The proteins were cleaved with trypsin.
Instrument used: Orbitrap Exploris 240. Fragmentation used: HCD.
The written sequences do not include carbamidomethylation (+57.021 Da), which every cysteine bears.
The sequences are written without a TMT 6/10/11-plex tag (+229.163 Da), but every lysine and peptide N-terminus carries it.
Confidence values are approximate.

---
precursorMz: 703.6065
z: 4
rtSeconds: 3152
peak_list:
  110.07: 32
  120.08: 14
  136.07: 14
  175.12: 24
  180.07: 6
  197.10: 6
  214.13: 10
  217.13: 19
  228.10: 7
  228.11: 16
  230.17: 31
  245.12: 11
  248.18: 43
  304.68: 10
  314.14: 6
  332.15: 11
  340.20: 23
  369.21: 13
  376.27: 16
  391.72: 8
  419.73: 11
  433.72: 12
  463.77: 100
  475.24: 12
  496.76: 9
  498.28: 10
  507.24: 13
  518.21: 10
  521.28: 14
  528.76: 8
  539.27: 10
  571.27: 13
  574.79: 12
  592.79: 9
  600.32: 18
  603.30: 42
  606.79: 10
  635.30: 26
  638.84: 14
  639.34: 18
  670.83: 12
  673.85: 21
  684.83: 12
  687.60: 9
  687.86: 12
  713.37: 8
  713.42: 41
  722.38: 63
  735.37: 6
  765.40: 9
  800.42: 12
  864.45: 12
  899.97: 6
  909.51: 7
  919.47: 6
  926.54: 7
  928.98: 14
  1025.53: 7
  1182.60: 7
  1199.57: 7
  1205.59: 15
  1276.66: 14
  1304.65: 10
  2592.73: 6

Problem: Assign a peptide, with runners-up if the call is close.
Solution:
1) RSYETM(ox)AGAGVPFSAN(deam)GRPLASGIR (confidence 0.99)

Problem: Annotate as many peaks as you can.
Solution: 463.77 (y_9^2+) | 722.38 (y_14^2+) | 713.42 (y_7) | 230.17 (tag ion) | 635.30 (b_10^2+) | 175.12 (y_1) | 673.85 (y_13^2+) | 217.13 (internal PF-28) | 600.32 (y_12^2+) | 1205.59 (b_10-64) | 120.08 (imm. F) | 521.28 (y_10^2+) | 136.07 (imm. Y) | 571.27 (b_8^2+) | 369.21 (internal PLAS) | 507.24 (b_6^2+) | 687.86 (p-64^4+ isotope) | 433.72 (b_5^2+) | 864.45 (y_18^2+) | 684.83 (b_11^2+) | 800.42 (y_16^2+) | 245.12 (internal PF) | 332.15 (internal PFS) | 606.79 (b_9^2+) | 214.13 (internal GR) | 518.21 (internal PFSAN(deam)) | 1304.65 (b_11-64) | 687.60 (p-64^4+) | 765.40 (b_4) | 713.37 (y_14-18^2+) | 926.54 (y_9) | 909.51 (y_9-17) | 1182.60 (y_12-17) | 899.97 (y_19^2+) | 314.14 (internal PFS-18)

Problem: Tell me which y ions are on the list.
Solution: y1, y7, y9, y10, y12, y13, y14, y16, y18 and y19.

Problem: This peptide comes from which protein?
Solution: Metastasis-associated protein MTA2 (Mta2, Q9R190), residues 560 to 584.

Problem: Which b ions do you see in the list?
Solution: b4, b5, b6, b8, b9, b10 and b11.